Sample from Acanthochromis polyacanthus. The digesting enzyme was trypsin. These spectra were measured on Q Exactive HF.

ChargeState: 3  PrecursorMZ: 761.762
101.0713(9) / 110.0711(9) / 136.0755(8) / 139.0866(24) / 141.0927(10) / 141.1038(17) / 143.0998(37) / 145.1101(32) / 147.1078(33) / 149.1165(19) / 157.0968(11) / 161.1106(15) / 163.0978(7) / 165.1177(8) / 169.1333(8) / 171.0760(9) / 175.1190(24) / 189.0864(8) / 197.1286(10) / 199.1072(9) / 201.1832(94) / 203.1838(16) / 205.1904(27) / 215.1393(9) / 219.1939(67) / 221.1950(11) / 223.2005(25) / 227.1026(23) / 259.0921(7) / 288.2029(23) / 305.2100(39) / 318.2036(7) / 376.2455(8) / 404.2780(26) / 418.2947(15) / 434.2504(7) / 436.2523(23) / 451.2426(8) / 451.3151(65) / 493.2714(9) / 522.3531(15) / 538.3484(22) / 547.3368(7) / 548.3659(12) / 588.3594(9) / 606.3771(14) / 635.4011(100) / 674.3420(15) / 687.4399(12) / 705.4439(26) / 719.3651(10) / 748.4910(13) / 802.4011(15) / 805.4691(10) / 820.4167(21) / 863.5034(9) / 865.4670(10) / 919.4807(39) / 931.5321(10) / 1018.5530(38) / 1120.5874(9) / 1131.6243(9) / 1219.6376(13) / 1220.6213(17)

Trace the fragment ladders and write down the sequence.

Taking the precursor at m/z 761.762 with its charge of 3+, we get a neutral mass of 2282.264 Da.

y series, C-terminal end first, starting from the mass of water plus a proton (19.018):
y1 451.3151: +432.2973 = K(+304.21)
y2 538.3484: +87.0333 = S
y3 635.4011: +97.0527 = P
y4 748.4910: +113.0899 = L/I
y5 863.5034: +115.0124 = D
Beyond the last y ion, up to the whole peptide (MH+): 1419.77 = a gap that this step does not resolve

The b-ion series, read from the N-terminus, with a start of 1.007 (one proton):
b1 436.2523: +435.2450 = M with the terminal +304.21
b2 493.2714: +57.0191 = G
b4 719.3651: +226.0937 = a mass that would fit E + P
b5 820.4167: +101.0516 = T
b6 919.4807: +99.0640 = V
b7 1018.5530: +99.0723 = V
b8 1131.6243: +113.0713 = L/I

Given the precursor mass, the b ion at 1131.6243 and the y ion at 863.5034 break bonds that are 289.15 apart: a gap that this step does not resolve

Putting the steps together: [+304.2054]-MG(226.0937 Da)TVVL(289.15 Da)DLPSK[+304.2054]. This is not a full sequence. L stands for leucine or isoleucine, which have the same mass.

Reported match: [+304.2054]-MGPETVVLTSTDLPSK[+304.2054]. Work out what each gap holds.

- PE: calculated 226.095, observed 226.0937
- TST: calculated 289.127, observed 289.15
Whole peptide: calculated 2282.265 Da, measured 2282.264.

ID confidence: confident, 99%
Peaks accounted for: 305.2100 (cleaved tag), 318.2036 (y3 2+), 436.2523 (b1), 451.3151 (y1), 493.2714 (b2), 538.3484 (y2), 635.4011 (y3), 719.3651 (b4), 748.4910 (y4), 802.4011 (b5-H2O), 820.4167 (b5), 863.5034 (y5), 919.4807 (b6), 1018.5530 (b7), 1131.6243 (b8)